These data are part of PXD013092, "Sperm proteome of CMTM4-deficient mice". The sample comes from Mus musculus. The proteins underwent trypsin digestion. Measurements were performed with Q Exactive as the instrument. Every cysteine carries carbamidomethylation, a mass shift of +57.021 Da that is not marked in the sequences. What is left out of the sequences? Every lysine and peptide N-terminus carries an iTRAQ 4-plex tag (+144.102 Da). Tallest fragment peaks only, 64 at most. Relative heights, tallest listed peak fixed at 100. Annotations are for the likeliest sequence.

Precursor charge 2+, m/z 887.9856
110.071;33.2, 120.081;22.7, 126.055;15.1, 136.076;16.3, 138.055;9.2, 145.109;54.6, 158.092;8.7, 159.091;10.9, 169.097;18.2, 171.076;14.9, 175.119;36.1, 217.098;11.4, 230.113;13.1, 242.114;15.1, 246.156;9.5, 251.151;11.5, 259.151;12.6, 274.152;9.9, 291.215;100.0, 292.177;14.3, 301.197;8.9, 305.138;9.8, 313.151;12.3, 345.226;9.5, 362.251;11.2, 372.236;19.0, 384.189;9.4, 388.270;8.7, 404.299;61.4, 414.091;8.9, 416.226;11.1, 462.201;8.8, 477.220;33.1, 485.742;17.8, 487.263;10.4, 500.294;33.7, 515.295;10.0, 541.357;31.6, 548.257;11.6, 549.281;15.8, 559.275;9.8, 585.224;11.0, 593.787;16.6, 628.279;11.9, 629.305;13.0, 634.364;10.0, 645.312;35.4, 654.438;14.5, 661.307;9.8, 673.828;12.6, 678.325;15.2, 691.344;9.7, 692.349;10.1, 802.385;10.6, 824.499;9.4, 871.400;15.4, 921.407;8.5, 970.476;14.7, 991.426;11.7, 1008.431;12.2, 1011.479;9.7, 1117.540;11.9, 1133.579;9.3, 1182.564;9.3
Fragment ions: [(291.215, "y1 +K"), (404.299, "y2 +L"), (541.357, "y3 +H"), (654.438, "y4 +L"), (292.177, "b1 +F"), (549.281, "b3 +QE"), (678.325, "b4 +E"), (921.407, "b6 +EN"), (1008.431, "b7 +S"), (991.426, "b7-NH3"), (110.071, "imm(H)"), (120.081, "imm(F)"), (145.109, "intact tag")]
Peptide call: FQEEENSLLHLK
Certainty: 99%
Mass error: +3.5 ppm
Matched intensity: 37%
Cleavages seen: 9 of 11
Organism: Mus musculus
Measured neutral mass: 1773.957 Da